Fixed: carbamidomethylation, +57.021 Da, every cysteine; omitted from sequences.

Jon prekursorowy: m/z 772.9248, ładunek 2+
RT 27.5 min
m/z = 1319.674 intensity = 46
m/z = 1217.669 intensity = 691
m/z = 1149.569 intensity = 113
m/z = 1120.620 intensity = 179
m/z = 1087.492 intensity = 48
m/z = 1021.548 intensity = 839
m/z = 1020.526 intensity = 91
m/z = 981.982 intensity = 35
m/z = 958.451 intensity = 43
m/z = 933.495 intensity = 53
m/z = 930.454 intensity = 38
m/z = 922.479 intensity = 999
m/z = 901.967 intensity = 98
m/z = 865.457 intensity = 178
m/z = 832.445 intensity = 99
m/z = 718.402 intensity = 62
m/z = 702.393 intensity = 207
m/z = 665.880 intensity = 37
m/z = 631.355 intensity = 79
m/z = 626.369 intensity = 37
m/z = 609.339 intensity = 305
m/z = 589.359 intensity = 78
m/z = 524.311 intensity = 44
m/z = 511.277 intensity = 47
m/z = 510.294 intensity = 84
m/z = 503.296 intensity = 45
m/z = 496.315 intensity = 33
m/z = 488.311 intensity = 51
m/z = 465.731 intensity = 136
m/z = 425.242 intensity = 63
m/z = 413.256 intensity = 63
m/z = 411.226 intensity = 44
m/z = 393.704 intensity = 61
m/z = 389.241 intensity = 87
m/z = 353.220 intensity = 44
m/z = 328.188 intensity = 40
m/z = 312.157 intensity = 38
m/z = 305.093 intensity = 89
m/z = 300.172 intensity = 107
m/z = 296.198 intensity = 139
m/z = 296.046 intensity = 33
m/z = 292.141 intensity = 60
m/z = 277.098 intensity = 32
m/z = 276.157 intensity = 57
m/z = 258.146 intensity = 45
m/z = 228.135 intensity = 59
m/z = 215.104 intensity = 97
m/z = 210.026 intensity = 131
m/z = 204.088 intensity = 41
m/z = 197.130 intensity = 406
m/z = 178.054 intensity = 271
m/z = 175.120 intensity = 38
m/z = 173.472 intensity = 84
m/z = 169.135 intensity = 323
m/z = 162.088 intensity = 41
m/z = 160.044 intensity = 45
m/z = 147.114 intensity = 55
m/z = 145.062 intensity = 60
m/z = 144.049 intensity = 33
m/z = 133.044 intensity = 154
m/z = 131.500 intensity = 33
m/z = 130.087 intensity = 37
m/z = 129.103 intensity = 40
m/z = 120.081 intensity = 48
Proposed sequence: VDIPVVGYAQNTLR 99%
Mods: none; Calculated mass: 1543.8358 Da; Precursor mass error: -0.5 ppm; Matched intensity: 62%; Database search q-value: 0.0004; From protein: Acetolactate synthase (ilvB, Q1PZC9); Organism: Kuenenia stuttgartiensis; Neutral mass: 1543.835 Da; Order not shown by the fragments: V1-D2, N11-L13
Marked peaks: internal PV-CO = 169.14, y1 = 175.12, internal PV = 197.13, b2 = 215.10, internal PVV = 296.20, b3 = 328.19, internal PVVG = 353.22, b4 = 425.24, a5 = 496.32, y4 = 503.30, y9++ = 511.28, b5 = 524.31, y11++ = 609.34, y5 = 631.36, y12++ = 665.88, y6 = 702.39, y7 = 865.46, y8 = 922.48, y9 = 1021.55, y10 = 1120.62, y11 = 1217.67

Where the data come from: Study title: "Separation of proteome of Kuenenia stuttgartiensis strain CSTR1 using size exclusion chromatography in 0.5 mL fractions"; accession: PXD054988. The sample under study is from Candidatus Kuenenia stuttgartensis. The sample: run type: fraction series; strain: CSTR1; material: cell extract; extract: size exclusion fraction F18 (0.5 mL); fraction: F18. Proteolysis was carried out with trypsin. Peptides were fragmented with HCD and the spectra were recorded on Orbitrap Fusion.